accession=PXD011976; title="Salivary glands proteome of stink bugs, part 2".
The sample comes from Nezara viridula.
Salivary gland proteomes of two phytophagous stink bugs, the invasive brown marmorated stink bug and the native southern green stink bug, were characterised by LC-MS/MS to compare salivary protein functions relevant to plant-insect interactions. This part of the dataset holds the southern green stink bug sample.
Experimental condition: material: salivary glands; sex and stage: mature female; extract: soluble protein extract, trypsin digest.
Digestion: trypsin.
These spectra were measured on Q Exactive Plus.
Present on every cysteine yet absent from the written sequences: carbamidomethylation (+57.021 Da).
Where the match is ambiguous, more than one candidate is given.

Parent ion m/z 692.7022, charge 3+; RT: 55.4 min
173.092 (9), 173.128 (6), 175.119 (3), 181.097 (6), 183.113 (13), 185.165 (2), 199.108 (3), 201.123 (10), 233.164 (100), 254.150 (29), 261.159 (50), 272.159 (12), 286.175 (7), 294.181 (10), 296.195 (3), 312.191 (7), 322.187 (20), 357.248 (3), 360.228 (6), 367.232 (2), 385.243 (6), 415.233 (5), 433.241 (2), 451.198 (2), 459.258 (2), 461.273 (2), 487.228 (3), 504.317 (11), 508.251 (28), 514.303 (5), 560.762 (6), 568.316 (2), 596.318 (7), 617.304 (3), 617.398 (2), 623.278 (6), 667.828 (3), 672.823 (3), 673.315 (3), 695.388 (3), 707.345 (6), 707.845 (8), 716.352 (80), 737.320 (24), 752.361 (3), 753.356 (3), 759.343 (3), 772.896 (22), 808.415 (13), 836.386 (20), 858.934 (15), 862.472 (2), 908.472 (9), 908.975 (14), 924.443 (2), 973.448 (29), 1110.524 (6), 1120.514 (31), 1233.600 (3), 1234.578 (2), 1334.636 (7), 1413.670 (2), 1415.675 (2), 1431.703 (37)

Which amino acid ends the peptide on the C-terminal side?
Arginine [R].

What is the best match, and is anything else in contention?
FIVTALPTIFHVNN(deam)GEFR (0.99)

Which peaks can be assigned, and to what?
mz,ion
175.119,y1
322.187,y2
508.251,y4
623.278,y5
737.320,y6
836.386,y7
973.448,y8
487.228,y8 2+
1120.514,y9
560.762,y9 2+
1233.600,y10
617.304,y10 2+
1334.636,y11
667.828,y11 2+
1431.703,y12
716.352,y12 2+
772.896,y13 2+
808.415,y14 2+
858.934,y15 2+
908.472,y16 2+
261.159,b2
360.228,b3
461.273,b4
707.345,y12-H2O 2+
707.845,y12-NH3 2+
514.303,b5-H2O
233.164,a2
173.092,int. TA
173.128,int. VT-CO
181.097,int. PT-H2O
183.113,int. VT-H2O
199.108,int. PT
201.123,int. VT
254.150,int. VTA-H2O
272.159,int. VTA
286.175,int. TAL
294.181,int. LPT-H2O
312.191,int. LPT
385.243,int. IVTA
459.258,int. PTIF
596.318,int. PTIFH
695.388,int. PTIFHV
908.975,y16 2+ isotope

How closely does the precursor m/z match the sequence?
Compared with the calculated m/z (692.7019), the error amounts to +0.4 ppm.